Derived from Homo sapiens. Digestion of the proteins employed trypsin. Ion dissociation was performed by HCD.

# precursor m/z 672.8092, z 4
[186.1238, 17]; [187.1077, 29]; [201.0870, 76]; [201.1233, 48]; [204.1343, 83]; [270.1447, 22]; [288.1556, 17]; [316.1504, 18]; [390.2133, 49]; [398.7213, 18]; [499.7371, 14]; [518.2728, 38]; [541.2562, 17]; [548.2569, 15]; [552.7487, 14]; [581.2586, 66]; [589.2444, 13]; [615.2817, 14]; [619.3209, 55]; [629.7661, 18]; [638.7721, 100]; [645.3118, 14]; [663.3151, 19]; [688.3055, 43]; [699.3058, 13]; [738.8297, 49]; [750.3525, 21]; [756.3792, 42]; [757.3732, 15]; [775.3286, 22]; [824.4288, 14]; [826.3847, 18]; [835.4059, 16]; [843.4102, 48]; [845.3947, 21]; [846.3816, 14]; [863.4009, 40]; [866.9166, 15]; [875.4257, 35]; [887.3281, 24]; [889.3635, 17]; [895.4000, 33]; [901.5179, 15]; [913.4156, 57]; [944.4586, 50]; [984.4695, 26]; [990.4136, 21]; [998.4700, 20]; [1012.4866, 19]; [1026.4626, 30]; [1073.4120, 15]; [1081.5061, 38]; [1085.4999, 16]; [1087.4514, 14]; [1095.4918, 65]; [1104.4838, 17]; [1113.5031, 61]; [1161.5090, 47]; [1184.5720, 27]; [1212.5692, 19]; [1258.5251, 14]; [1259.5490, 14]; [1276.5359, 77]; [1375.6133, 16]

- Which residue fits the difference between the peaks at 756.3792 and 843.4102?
  Difference 87.0310, in line with serine (S) (residue mass 87.0320).

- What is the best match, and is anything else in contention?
  1. AEGNSRFTYSVTVDGC[Carbamidomethyl]TSHTGAWGK	secure

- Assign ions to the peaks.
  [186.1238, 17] y2-H2O; [187.1077, 29] y2-NH3; [201.0870, 76] b2; [201.1233, 48] int(VT); [204.1343, 83] y2; [270.1447, 22] int(SVT-H2O); [288.1556, 17] int(SVT); [316.1504, 18] int(TVD); [390.2133, 49] y3; [398.7213, 18] ?; [499.7371, 14] ?; [518.2728, 38] y5; [541.2562, 17] ?; [548.2569, 15] ?; [552.7487, 14] y10++; [581.2586, 66] y11++; [589.2444, 13] ?; [615.2817, 14] b6; [619.3209, 55] y6; [629.7661, 18] y12-H2O++; [638.7721, 100] y12++; [645.3118, 14] ?; [663.3151, 19] ?; [688.3055, 43] y13++; [699.3058, 13] ?; [738.8297, 49] y14++; [750.3525, 21] ?; [756.3792, 42] y7; [757.3732, 15] ?; [775.3286, 22] ?; [824.4288, 14] ?; [826.3847, 18] y8-NH3; [835.4059, 16] a8; [843.4102, 48] y8; [845.3947, 21] b8-H2O; [846.3816, 14] b8-NH3; [863.4009, 40] b8; [866.9166, 15] ?; [875.4257, 35] ?; [887.3281, 24] ?; [889.3635, 17] ?; [895.4000, 33] ?; [901.5179, 15] ?; [913.4156, 57] y17++; [944.4586, 50] y9; [984.4695, 26] ?; [990.4136, 21] ?; [998.4700, 20] a9; [1012.4866, 19] ?; [1026.4626, 30] b9; [1073.4120, 15] ?; [1081.5061, 38] ?; [1085.4999, 16] a10; [1087.4514, 14] ?; [1095.4918, 65] b10-H2O; [1104.4838, 17] y10; [1113.5031, 61] b10; [1161.5090, 47] y11; [1184.5720, 27] a11; [1212.5692, 19] b11; [1258.5251, 14] y12-H2O; [1259.5490, 14] ?; [1276.5359, 77] y12; [1375.6133, 16] y13